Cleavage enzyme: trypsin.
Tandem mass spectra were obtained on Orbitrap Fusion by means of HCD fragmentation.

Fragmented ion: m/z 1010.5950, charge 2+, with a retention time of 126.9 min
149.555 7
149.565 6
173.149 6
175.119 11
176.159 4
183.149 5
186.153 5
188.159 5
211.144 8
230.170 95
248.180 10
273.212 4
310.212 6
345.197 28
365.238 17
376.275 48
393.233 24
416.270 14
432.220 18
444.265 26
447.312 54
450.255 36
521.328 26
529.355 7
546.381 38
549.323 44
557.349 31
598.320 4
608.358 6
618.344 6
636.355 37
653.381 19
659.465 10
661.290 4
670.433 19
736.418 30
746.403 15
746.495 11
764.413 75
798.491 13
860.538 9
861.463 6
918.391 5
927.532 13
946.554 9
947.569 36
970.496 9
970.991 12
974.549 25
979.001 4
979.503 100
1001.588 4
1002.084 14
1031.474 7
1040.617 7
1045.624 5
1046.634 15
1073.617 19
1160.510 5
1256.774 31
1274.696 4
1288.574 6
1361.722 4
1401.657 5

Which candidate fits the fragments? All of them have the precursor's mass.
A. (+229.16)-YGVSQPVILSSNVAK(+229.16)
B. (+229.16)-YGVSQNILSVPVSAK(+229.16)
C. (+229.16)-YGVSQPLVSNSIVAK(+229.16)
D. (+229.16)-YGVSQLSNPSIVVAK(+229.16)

C, namely (+229.16)-YGVSQPLVSNSIVAK(+229.16). Totals of matched b and y ions: 12 for A, 8 for B, 19 for C and 9 for D.

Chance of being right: 0.99
Peak labels: cleaved tag at 230.17 | b5 at 764.41 | y2 at 447.31 | y1 at 376.28 | b3 at 549.32 | y3 at 546.38 | b4 at 636.36 | y7 at 947.57 | b2 at 450.26 | y10 at 1256.77 | a5 at 736.42 | a3 at 521.33 | b7 at 974.55 | b1 at 393.23 | b8 at 1073.62 | a1 at 365.24 | y8 at 1046.63 | b5-H2O at 746.40 | precursor-NH3++ at 1002.08 | y5 at 746.50 | y4 at 659.47 | y6 at 860.54 | a7 at 946.55 | internal PL at 211.14 | y3-NH3 at 529.36 | internal PLV at 310.21 | b4-H2O at 618.34 | a4 at 608.36 | b6 at 861.46 | a8 at 1045.62 | internal PL-CO at 183.15 | internal PLVSNS at 598.32 | b10 at 1274.70 | b11 at 1361.72 | precursor-H2O++ at 1001.59
Another precursor seems to contribute: (+229.16)-DVILQELQENDSSM(+15.99)R, charge 2, m/z 1011.50; its peaks: y1 at 175.12 | b2 at 444.27 | b3 at 557.35 | b4 at 670.43 | b5 at 798.49 | b6 at 927.53 | b7 at 1040.62